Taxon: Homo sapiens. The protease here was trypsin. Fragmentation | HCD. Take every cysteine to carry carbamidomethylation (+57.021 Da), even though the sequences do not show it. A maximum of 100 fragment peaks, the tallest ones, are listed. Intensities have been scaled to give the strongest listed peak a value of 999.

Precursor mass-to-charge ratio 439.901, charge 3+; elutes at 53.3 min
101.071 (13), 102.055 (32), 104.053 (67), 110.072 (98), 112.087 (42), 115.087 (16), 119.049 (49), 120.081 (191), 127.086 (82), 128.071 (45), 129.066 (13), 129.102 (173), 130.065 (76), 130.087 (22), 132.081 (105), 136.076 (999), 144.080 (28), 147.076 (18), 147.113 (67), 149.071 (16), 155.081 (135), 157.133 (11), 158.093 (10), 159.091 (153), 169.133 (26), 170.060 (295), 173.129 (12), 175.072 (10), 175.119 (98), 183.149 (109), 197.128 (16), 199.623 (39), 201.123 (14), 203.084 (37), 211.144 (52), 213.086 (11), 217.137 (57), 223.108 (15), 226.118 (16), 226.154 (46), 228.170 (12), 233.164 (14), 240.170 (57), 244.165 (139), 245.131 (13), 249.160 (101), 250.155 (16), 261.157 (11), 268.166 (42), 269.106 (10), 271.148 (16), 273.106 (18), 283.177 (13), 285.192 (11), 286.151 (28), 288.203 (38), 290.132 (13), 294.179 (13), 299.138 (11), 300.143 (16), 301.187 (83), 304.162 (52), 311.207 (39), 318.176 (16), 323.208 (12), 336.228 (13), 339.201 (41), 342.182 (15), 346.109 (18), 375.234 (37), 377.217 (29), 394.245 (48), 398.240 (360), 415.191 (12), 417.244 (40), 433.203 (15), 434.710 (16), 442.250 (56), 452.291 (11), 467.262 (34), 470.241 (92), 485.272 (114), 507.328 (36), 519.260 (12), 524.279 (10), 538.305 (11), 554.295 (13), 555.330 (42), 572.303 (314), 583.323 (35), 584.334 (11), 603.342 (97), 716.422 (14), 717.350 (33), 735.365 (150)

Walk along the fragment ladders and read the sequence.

The precursor, m/z 439.901 with charge state 3+, has neutral mass 1316.681 Da.

The y ladder begins at 19.018 (water plus a proton) and is read from the C-terminus:
y1 147.113: +128.095 = K
y2 244.165: +97.052 = P
y3 301.187: +57.022 = G
y4 398.240: +97.053 = P
y5 485.272: +87.032 = S
y6 572.303: +87.031 = S
y7 735.365: +163.062 = Y
Going from the last y ion to the whole peptide (MH+): 582.32 = a gap that this step does not resolve

Starting from a proton (1.007), the b series reads from the N-terminus:
b2 155.081: +154.074 = a gap, perhaps G + P
b3 268.166: +113.085 = L/I
b5 470.241: +202.075 = a gap, perhaps A + M, or D + S
b6 583.323: +113.082 = L/I

These singly charged ions give only part of the sequence: [154.074 Da]L[202.075 Da]LYSSPGPK. Each L may be isoleucine.

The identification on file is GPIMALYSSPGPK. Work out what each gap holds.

GP weighs 154.074, for the gap of 154.074.
MA weighs 202.078, for the gap of 202.075.
The whole peptide comes to 1316.680 Da, against 1316.681 measured.

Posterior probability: 0.99
Labelled peaks:
136.076,immonium Y
398.240,y4
572.303,y6
129.102,y1-H2O
735.365,y7
244.165,y2
155.081,b2
485.272,y5
183.149,PI-CO internal
470.241,b5
301.187,y3
127.086,a2
104.053,immonium M
147.113,y1
217.137,IM-CO internal
240.170,a3
442.250,a5
211.144,PI internal
226.154,y2-H2O
268.166,b3
555.330,a6
199.623,y4++
203.084,MA internal
583.323,b6
467.262,y5-H2O
717.350,y7-H2O
130.087,y1-NH3
147.076,SS-CO internal
250.155,b3-H2O
342.182,PIM internal
283.177,y3-H2O
245.131,IM internal
554.295,y6-H2O
175.072,SS internal